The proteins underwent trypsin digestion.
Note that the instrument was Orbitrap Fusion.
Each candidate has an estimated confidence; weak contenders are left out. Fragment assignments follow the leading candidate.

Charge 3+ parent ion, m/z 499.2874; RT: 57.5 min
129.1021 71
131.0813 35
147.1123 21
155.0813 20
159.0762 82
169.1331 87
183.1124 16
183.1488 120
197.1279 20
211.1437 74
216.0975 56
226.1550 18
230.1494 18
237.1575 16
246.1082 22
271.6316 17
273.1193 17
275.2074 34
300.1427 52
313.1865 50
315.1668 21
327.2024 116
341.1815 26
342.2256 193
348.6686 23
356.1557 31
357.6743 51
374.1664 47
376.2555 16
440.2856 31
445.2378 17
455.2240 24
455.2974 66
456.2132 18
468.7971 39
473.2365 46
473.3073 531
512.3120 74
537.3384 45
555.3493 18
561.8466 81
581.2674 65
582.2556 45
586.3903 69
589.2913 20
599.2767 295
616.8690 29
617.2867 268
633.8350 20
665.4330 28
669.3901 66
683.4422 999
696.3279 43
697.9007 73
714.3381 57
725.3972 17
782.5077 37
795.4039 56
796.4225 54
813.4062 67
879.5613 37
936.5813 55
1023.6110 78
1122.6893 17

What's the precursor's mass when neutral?
Take the m/z, subtract 1.00728, multiply what remains by 3, and you get 1494.840 Da.

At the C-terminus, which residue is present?
Residue: lysine (K).

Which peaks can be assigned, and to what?
147.11: y1 | 275.21: y2 | 376.26: y3 | 473.31: y4 | 237.16: y4^2+ | 586.39: y5 | 683.44: y6 | 342.23: y6^2+ | 782.51: y7 | 879.56: y8 | 440.29: y8^2+ | 936.58: y9 | 468.80: y9^2+ | 1023.61: y10 | 512.31: y10^2+ | 1122.69: y11 | 561.85: y11^2+ | 669.39: y13^2+ | 697.90: y14^2+ | 159.08: b2 | 246.11: b3 | 374.17: b4 | 473.24: b5 | 617.29: b7 | 714.34: b8 | 813.41: b9 | 129.10: y1-H2O | 455.30: y4-H2O | 665.43: y6-H2O | 616.87: y12-H2O^2+ | 356.16: b4-H2O | 455.22: b5-H2O | 456.21: b5-NH3 | 599.28: b7-H2O | 696.33: b8-H2O | 795.40: b9-H2O | 131.08: a2 | 445.24: a5 | 589.29: a7 | 155.08: int(GP) | 169.13: int(PV-CO) | 183.15: int(PL-CO) | 197.13: int(PV) | 211.14: int(PL) | 216.10: int(SQ) | 230.15: int(TK) | 273.12: int(GSQ) | 315.17: int(SQV) | 327.20: int(PTK) | 341.18: int(VSGP) | 537.34: int(PLPTK)

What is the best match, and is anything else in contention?
TGSQVSGPVPLPTKK
ID confidence: 0.99

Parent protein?
Small ribosomal subunit protein uS10 (rpsJ, A0A3E2V8E0, Enterocloster citroniae), residues 32 to 46 (shared; other genes: 1).

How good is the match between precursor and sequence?
The calculated m/z equals 499.2875; accordingly, the error equals -0.1 ppm.